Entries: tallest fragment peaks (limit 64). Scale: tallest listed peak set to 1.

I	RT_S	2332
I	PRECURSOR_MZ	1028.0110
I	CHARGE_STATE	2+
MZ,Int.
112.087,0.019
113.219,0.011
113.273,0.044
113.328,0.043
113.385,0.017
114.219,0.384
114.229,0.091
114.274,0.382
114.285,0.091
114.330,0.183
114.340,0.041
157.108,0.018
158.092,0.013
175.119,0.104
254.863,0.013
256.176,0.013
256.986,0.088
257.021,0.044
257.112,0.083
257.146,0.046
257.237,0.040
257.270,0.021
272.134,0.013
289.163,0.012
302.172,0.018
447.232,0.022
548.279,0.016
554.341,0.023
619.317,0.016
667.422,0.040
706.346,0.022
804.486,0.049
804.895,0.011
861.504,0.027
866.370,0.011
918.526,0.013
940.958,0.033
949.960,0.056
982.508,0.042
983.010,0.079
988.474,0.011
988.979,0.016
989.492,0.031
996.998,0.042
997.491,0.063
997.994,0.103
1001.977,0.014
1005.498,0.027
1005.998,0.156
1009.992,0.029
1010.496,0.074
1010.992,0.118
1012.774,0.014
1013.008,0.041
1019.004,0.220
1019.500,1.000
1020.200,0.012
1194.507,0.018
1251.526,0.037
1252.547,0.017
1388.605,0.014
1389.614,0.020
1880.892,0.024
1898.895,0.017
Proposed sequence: RVLGQLHGGPSSC[Carbamidomethyl]SATGTNR, 0.99
Mods: carbamidomethylation on C13 | Molecular formula: C82H139N31O29S | Matched intensity: 43% | Source protein: Protease 1 (P15636) | Observed mass: 2054.007 Da
Annotated peaks:
- 175.119: y1+
- 289.163: y2+
- 447.232: y4+
- 548.279: y5+
- 619.317: y6+
- 706.346: y7+
- 866.370: y8+
- 1194.507: y12+
- 1251.526: y13+
- 1388.605: y14+
- 1898.895: y19+
- 949.960: y19++
- 256.176: b2+
- 554.341: b5+
- 667.422: b6+
- 804.486: b7+
- 861.504: b8+
- 918.526: b9+
- 804.895: b16++
- 1880.892: b19+
- 940.958: b19++
- 157.108: y1-H2O+
- 158.092: y1-NH3+
- 272.134: y2-NH3+
- 1019.004: p-H2O++
- 1019.500: p-NH3++
- 112.087: immonium R-NH3
- 1389.614: y14+ isotope

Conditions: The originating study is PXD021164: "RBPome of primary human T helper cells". Source species: Homo sapiens. The sample: material: CD4+ T helper cells (TH0 culture); treatment: UV crosslinking; extract: oligo-dT RNA interactome capture eluate, RNase treated. Protease used: trypsin. For these measurements the instrument was Q Exactive HF and fragmentation was done by HCD.